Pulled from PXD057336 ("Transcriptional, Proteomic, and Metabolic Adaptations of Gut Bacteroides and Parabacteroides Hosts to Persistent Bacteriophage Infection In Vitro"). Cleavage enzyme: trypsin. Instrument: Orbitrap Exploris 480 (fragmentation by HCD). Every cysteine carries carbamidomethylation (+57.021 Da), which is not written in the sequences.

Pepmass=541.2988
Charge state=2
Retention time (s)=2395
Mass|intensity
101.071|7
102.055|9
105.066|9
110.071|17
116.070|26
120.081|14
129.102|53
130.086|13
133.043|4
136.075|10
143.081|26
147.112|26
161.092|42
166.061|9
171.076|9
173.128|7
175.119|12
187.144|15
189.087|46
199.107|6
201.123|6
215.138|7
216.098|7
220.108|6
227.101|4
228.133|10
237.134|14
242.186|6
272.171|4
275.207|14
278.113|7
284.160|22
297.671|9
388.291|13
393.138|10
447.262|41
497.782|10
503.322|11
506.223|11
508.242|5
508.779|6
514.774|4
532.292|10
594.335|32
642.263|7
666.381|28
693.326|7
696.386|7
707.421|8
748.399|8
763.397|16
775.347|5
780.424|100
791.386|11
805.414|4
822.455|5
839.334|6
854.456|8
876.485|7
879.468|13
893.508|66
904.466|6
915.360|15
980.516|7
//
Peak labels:
ion	m/z
y1 +K	147.11
y2 +K	275.21
y3 +L	388.29
y4 +D	503.32
y5 +Y	666.38
y6 +N	780.42
y7 +I	893.51
y7^2+	447.26
y8^2+ +T	497.78
b2 +ST	189.09
y1-H2O	129.10
y1-NH3	130.09
y6-NH3	763.40
y7-NH3	876.49
b2-H2O	171.08
b3-H2O	284.16
a2	161.09
precursor-H2O^2+	532.29
TI-CO internal	187.14
TI internal	215.14
IN internal	228.13
LK internal	242.19
NY internal	278.11
NYD internal	393.14
INYD internal	506.22
Y immonium	136.08
Putative peptide: STINYDLKK
Confidence: 0.99
Mods: none
Elemental formula: C48H80N12O16
Precursor error: +1.4 ppm
Intensity explained: 62%
Bonds covered: 8 of 8
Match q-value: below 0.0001
Precursor neutral mass: 1080.583 Da
Residues the ladder does not order: none
Another precursor seems to contribute: VHSSCATGDIFGSKR (3+), giving y1 175.12, b2 237.13, y5 594.34, b6 642.26, y6 707.42, y8 879.47, b9 915.36, y9 980.52